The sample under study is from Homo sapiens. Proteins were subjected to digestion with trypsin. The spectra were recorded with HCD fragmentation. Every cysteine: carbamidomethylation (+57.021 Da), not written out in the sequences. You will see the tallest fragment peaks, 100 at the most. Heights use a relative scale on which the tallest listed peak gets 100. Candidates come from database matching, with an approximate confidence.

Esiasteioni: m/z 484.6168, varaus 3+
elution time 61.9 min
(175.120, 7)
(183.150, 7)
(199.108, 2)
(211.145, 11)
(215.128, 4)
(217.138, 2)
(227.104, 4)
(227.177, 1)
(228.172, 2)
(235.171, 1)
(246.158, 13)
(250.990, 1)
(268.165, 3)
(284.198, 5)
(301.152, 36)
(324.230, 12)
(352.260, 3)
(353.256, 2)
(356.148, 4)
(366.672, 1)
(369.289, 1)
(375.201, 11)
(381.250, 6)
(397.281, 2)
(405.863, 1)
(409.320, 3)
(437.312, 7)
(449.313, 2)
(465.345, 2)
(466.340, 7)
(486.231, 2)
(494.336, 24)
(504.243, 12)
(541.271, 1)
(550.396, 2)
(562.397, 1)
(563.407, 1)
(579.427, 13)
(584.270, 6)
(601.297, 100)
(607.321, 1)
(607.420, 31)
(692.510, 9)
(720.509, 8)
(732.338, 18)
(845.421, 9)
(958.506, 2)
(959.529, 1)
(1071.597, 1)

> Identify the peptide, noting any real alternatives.
LGLPLLLMPEEAR (very high, 99%)

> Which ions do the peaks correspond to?
y(1) (175.120) | internal LP-CO (183.150) | internal PE-CO (199.108) | internal LP (211.145) | internal PE (227.104) | internal LL (227.177) | y(2) (246.158) | internal GLP (268.165) | b(3) (284.198) | y(5)(2+) (301.152) | internal LPL (324.230) | a(4) (353.256) | internal PEE (356.148) | y(6)(2+) (366.672) | y(3) (375.201) | b(4) (381.250) | internal LPLL (437.312) | a(5) (466.340) | y(4)-H2O (486.231) | b(5) (494.336) | y(4) (504.243) | a(6) (579.427) | y(5)-NH3 (584.270) | y(5) (601.297) | b(6) (607.420) | a(7) (692.510) | b(7) (720.509) | y(6) (732.338) | y(7) (845.421) | y(8) (958.506) | y(9) (1071.597)

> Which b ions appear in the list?
b3, b4, b5, b6 and b7.

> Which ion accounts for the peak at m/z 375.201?
m/z 375.201 is due to y(3), that is, the last 3 residues (EAR), charge 1+.

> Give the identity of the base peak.
The peak at m/z 601.297 is y(5): the last 5 residues (PEEAR), charge 1+.